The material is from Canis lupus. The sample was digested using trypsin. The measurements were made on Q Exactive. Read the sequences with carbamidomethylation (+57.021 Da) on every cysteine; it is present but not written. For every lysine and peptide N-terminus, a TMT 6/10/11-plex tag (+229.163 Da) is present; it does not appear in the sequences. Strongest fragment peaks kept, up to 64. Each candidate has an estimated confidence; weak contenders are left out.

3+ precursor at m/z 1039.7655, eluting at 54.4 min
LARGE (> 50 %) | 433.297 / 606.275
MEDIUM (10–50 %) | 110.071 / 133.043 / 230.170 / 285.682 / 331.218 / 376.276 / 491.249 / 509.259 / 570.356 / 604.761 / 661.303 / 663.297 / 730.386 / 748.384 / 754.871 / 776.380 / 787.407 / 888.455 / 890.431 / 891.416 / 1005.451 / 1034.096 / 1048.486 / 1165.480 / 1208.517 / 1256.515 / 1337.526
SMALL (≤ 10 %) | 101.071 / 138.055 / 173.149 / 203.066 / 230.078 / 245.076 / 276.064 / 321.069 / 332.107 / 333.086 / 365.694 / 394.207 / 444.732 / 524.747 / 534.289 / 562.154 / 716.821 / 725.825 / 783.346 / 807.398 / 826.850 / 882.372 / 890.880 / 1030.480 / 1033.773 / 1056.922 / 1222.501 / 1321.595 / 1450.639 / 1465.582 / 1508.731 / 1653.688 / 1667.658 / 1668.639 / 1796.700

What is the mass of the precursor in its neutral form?
The calculation (m/z − 1.00728) × 3 returns 3116.275 Da.

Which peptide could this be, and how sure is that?
TCN(deam)GINDCGDQSDELCCTGCHGK - 0.99

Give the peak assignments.
* 376.276 = y1
* 433.297 = y2
* 570.356 = y3
* 285.682 = y3++
* 730.386 = y4
* 365.694 = y4++
* 787.407 = y5
* 394.207 = y5++
* 888.455 = y6
* 444.732 = y6++
* 1048.486 = y7
* 524.747 = y7++
* 1208.517 = y8
* 604.761 = y8++
* 1321.595 = y9
* 661.303 = y9++
* 1450.639 = y10
* 725.825 = y10++
* 826.850 = y12++
* 890.880 = y13++
* 1056.922 = y16++
* 1256.515 = y20++
* 331.218 = b1
* 491.249 = b2
* 606.275 = b3
* 663.297 = b4
* 776.380 = b5
* 890.431 = b6
* 1005.451 = b7
* 1165.480 = b8
* 1222.501 = b9
* 1337.526 = b10
* 1465.582 = b11
* 1667.658 = b13
* 1796.700 = b14
* 1030.480 = y7-H2O
* 716.821 = y10-H2O++
* 882.372 = y13-NH3++
* 748.384 = a5
* 1034.096 = parent-NH3+++
* 203.066 = SD internal
* 230.078 = ND internal
* 245.076 = DE internal
* 276.064 = CN(deam) internal
* 321.069 = CC internal
* 332.107 = SDE internal
* 333.086 = CN(deam)G internal
* 101.071 = imm Q
* 110.071 = imm H
* 133.043 = imm C(cam)
* 230.170 = tag ion

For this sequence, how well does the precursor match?
Theoretical m/z 1039.7662; mass error -0.7 ppm.

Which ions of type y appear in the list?
y1, y2, y3, y4, y5, y6, y7, y8, y9, y10, y12, y13, y16 and y20.

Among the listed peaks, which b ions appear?
b1, b2, b3, b4, b5, b6, b7, b8, b9, b10, b11, b13 and b14.

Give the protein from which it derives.
Complement factor I (CFI, A0A8I3Q318), residues 256 to 278.